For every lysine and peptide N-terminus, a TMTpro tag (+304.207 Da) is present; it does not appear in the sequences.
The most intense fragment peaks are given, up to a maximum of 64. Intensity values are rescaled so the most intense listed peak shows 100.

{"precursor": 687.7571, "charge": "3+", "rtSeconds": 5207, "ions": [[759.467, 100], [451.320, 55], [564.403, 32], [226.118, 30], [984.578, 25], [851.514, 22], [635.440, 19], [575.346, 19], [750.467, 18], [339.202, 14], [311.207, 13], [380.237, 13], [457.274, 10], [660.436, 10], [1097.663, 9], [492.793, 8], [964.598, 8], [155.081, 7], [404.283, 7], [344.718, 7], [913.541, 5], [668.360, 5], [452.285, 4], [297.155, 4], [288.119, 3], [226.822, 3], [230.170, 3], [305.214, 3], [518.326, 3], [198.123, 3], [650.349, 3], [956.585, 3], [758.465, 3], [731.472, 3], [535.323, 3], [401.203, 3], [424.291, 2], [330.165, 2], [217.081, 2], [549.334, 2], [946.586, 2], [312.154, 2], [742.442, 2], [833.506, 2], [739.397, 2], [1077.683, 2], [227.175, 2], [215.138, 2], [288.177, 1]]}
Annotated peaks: 451.320 y1 | 564.403 y2 | 635.440 y3 | 750.467 y4 | 851.514 y5 | 964.598 y6 | 1077.683 y7 | 404.283 b1 | 518.326 b2 | 575.346 b3 | 759.467 b5 | 913.541 b7 | 984.578 b8 | 1097.663 b9 | 833.506 y5-H2O | 946.586 y6-H2O | 742.442 b5-NH3 | 731.472 a5 | 956.585 a8 | 155.081 internal-PG | 215.138 internal-LT | 217.081 internal-TD | 226.118 internal-APG | 227.175 internal-IL | 288.119 internal-TDA | 297.155 internal-APGA | 312.154 internal-LTD-H2O | 330.165 internal-LTD | 339.202 internal-GIAP | 401.203 internal-LTDA | 452.285 internal-PGAIL | 305.214 tag ion
Best candidate: VNGIAPGAILTDALK
Confidence in the match: 99%
PTMs: only the fixed ones; Elemental formula: C81[13C]14H163N19[15N]4O26; Mass error: +0.2 ppm; Bond coverage: 12 of 14; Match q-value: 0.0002; Order not fixed by the main ion series: I4-A5, P6-G7

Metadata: Digestion protease: trypsin. Spectra were acquired on Orbitrap Fusion Lumos.